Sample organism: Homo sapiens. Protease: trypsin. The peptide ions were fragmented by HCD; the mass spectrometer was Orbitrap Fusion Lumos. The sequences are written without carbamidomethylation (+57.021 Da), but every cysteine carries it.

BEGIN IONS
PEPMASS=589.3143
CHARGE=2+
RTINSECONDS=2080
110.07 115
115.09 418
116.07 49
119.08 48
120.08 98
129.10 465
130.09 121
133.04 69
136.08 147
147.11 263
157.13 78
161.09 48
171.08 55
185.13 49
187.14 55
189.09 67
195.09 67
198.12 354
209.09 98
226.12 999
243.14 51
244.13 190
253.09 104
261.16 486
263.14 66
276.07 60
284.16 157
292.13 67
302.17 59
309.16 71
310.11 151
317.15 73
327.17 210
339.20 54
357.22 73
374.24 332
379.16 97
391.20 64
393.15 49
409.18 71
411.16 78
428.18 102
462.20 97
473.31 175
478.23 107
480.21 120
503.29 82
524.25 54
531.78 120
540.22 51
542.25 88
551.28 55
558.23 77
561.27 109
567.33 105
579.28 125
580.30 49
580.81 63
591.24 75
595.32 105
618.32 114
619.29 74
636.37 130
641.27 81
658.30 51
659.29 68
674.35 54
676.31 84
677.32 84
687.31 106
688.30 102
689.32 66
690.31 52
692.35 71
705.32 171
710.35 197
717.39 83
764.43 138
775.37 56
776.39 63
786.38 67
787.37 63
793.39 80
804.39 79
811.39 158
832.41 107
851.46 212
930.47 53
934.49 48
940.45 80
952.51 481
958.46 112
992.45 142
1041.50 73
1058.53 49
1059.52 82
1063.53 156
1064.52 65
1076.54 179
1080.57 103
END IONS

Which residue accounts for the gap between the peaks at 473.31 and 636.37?
The step is 163.06; tyrosine (Y) has residue mass 163.06 and matches it.

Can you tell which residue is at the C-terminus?
That is lysine (K).

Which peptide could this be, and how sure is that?
PQTSGAYVLNK [secure, 99%]

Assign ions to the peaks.
129.10  y1-18
130.09  y1-17
136.08  Y immonium
147.11  y1
161.09  internal TS-28
171.08  internal TS-18
189.09  internal TS
198.12  a2
209.09  b2-17
226.12  b2
243.14  y2-18
244.13  y2-17
261.16  y2
263.14  internal YV
292.13  internal GAY
309.16  b3-18
317.15  internal QTS
327.17  b3
357.22  y3-17
374.24  y3
379.16  internal SGAY
391.20  internal GAYV
473.31  y4
524.25  b6-18
531.78  y10-18^2+
542.25  b6
580.81  precursor-17^2+
636.37  y5
677.32  a7
687.31  b7-18
705.32  b7
764.43  y7
786.38  b8-18
787.37  b8-17
804.39  b8
851.46  y8
952.51  y9
1080.57  y10

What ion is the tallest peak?
Ion b2 is the peak at m/z 226.12: the first 2 residues (PQ), charge 1+.

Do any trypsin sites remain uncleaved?
Count: 0.